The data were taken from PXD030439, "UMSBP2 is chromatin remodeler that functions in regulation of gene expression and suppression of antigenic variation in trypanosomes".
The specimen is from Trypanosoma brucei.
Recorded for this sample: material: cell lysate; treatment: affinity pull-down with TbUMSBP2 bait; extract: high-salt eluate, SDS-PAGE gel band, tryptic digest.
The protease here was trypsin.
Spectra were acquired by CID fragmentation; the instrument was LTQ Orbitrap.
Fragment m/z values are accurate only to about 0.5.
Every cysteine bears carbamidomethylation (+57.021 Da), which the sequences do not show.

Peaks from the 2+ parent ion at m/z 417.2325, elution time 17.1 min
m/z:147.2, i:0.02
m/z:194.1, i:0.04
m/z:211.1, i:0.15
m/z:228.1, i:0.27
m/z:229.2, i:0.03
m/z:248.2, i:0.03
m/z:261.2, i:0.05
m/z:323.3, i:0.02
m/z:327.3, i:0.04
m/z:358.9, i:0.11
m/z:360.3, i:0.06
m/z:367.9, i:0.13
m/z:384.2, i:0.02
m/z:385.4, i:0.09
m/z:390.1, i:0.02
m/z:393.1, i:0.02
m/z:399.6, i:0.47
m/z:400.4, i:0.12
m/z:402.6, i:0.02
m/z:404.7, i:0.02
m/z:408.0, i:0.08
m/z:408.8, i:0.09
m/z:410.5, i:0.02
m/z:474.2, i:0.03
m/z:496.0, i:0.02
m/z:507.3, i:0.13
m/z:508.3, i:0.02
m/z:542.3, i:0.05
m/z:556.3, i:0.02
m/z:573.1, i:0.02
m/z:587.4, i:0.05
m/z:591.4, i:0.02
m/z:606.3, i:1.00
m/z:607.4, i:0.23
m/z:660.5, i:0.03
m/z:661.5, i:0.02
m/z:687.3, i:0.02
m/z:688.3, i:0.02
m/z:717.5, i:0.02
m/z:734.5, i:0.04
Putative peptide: VQVM[+15.9949]VGGK
Confidence: 99%
Elemental formula: C35H64N10O11S
Monoisotopic mass: 832.4477 Da
Precursor mass error: +3.3 ppm
Backbone bonds with an ion: 6 of 7
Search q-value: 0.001
From protein: Glucose-regulated protein 78, putative (Tb11.02.5450, Q384Q5)
Protein positions: 132-139
Identified fragments: y1 at 147.2, y3 at 261.2, y4 at 360.3, y5 at 507.3, y6 at 606.3, y7 at 734.5, y7 2+ at 367.9, b2 at 228.1, b3 at 327.3, b4 at 474.2, b7 at 687.3, b2-NH3 at 211.1, b5-NH3 at 556.3, prec-H2O 2+ at 408.0, y5 13C at 508.3, y6 13C at 607.4